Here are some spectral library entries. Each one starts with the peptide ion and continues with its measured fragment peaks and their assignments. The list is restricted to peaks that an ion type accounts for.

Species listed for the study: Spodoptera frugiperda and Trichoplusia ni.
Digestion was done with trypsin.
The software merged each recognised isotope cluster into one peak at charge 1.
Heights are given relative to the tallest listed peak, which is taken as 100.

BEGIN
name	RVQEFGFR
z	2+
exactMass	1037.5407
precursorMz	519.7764
"m/e","Abund","label"
"112.09","21","R-17 immonium"
"120.08","70","F immonium"
"157.11","11","y1-18"
"158.09","33","y1-17"
"175.12","100","y1"
"305.16","9","y2-17"
"485.28","11","a4"
"496.25","9","b4-17"
"513.28","21","b4"
"526.28","18","y4"
"700.34","11","b6-17"
"717.37","24","b6"
"783.38","17","y6"
"864.44","15","b7"
"882.45","24","y7"
END
Confidence in the match: high, 99%